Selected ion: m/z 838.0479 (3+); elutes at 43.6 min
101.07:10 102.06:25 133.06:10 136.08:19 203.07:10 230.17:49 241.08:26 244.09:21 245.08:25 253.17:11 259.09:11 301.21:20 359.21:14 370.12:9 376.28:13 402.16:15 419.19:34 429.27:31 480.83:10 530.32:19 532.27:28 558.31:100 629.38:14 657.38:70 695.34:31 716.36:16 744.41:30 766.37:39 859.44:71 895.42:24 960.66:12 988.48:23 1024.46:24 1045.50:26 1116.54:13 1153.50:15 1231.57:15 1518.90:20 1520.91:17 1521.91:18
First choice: [TMT6plex]-AQEVSDEGADQEEEAYLRED
Posterior probability: 99%
PTMs: a TMT 6/10/11-plex tag on the N-terminus | Molecular formula: C100[13C]4H159N26[15N]O45 | Monoisotopic mass: 2511.1088 Da | Precursor error: +5.2 ppm | Share of listed intensity explained: 85% | Backbone bonds with an ion: 17 of 19 | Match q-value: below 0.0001 | Neutral mass: 2511.122 Da | Stretches of unproven order: R18-D20
Fragment matches:
558.31 b3
859.44 b6
657.38 b4
230.17 whole tag
766.37 y6
419.19 y3
429.27 b2
695.34 y5
744.41 b5
532.27 y4
241.08 EE-H2O internal
1045.50 b8
102.06 imm E
245.08 y2-H2O
1024.46 y8
895.42 y7
988.48 b7
244.09 DQ internal
301.21 b1
530.32 a3
136.08 imm Y
402.16 y3-NH3
1153.50 y9
1231.57 b10
629.38 a4
1116.54 b9
259.09 EE internal
101.07 imm Q
203.07 SD internal

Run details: Species: Mus musculus. The sample: material: skeletal muscle. Digestion enzyme: trypsin. These spectra were measured on Q Exactive HF.